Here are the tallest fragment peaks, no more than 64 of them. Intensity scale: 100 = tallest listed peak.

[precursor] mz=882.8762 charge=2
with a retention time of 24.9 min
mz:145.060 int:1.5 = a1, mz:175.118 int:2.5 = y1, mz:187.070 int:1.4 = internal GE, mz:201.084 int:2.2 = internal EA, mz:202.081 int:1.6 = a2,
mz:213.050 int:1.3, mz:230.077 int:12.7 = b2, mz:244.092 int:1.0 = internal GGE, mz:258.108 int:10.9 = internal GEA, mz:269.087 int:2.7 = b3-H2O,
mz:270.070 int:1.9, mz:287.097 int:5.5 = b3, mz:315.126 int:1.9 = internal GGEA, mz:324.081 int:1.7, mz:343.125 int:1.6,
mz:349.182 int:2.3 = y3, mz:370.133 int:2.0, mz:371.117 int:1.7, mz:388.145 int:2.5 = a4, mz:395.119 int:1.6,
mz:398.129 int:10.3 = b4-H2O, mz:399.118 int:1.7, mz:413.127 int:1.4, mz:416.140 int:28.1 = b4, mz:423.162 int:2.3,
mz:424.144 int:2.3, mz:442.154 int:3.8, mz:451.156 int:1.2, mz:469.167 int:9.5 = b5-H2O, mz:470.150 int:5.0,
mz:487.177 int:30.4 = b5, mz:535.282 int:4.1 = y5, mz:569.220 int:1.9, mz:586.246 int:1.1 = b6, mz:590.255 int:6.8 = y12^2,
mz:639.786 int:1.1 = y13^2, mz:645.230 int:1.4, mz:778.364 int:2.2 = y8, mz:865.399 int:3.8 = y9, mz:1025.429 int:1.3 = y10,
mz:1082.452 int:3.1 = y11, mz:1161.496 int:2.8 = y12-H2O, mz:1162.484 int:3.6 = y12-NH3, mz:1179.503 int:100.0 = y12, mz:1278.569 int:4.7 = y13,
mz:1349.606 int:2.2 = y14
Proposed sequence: D[Carbamidomethyl]GGEAVPGC[Carbamidomethyl]SGGESVSSR [60%] / [Carbamidomethyl]-DGGEAVPGC[Carbamidomethyl]SGGESVSSR [10%] / another sequence or form [30%]
The doubt is over which residue is modified.
Precursor neutral mass: 1763.738 Da

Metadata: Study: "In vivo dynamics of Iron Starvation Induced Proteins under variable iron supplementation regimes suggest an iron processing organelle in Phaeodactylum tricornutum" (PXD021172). The material is from Phaeodactylum tricornutum. Sample details: material: cells. Enzyme: trypsin. MS/MS acquired on Q Exactive Plus.